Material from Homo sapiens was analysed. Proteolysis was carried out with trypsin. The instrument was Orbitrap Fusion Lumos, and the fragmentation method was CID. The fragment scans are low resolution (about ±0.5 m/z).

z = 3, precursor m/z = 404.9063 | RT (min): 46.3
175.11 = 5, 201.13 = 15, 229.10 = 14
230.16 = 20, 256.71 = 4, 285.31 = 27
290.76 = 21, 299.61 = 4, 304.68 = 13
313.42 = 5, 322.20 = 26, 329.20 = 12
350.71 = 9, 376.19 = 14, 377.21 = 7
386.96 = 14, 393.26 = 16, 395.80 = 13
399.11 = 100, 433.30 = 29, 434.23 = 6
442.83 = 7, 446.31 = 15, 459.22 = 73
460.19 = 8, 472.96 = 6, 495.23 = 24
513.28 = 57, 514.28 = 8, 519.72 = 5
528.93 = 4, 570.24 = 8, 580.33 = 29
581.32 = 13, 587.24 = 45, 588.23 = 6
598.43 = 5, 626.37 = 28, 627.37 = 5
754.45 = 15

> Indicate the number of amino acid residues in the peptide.
Its length is 8 residues.

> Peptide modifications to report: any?
Yes, the peptide has a TMT 6/10/11-plex tag on the N-terminus.

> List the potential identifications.
(tmt)-VPSLQHFR - almost certain, 99%

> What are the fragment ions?
175.11	y1
322.20	y2
459.22	y3
230.16	y3++
587.24	y4
350.71	y5++
442.83	y7++
329.20	b1
513.28	b3
626.37	b4
754.45	b5
446.31	b6++
519.72	b7++
570.24	y4-NH3
495.23	b3-H2O
304.68	b4-H2O++
399.11	prec-H2O+++
460.19	y3 isotope
514.28	b3 isotope
588.23	y4 isotope
627.37	b4 isotope

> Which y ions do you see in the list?
y1, y2, y3, y4, y5 and y7.

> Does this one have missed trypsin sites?
No.